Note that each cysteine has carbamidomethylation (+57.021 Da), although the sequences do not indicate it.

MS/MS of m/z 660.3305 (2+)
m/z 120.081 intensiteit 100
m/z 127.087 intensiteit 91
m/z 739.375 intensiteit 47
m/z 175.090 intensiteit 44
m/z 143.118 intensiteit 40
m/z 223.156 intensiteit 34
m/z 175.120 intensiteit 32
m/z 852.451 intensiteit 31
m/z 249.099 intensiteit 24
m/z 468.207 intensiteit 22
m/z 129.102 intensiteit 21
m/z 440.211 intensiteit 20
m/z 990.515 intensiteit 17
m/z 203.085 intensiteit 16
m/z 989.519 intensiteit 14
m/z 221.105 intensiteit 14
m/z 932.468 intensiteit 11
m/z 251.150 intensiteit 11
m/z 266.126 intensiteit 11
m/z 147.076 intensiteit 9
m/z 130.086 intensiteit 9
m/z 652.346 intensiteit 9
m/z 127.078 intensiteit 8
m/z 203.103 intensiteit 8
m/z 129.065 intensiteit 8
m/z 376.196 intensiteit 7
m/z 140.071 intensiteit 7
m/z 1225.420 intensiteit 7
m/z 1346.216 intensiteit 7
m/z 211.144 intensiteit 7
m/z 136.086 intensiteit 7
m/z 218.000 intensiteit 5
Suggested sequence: AMQHISYLNSR (0.99)
Modifications: none
Formula: C56H90N18O17S
Theoretical neutral mass: 1318.6452 Da
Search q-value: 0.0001
Source protein: Calsyntenin-1 (CLSTN1, O94985)
Protein's organism: Homo sapiens
Residues whose order the peaks leave open: A1-M2, Y7-L8, N9-S10
Peaks accounted for:
  739.375 y6
  175.090 a2
  175.120 y1
  852.451 y7
  468.207 b4
  440.211 a4
  990.515 y8+i
  203.085 b2
  989.519 y8
  652.346 y5
  376.196 y3

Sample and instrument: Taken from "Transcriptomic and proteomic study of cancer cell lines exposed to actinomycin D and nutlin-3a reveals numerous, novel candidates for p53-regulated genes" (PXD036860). Source organism: Homo sapiens. Sample details: strain: A549; time: 48 h; medium: DMEM + 10% FBS 24 h, then serum-free DMEM 24 h. Digestion of the proteins employed trypsin. Tandem mass spectra were obtained on Q Exactive by means of HCD fragmentation.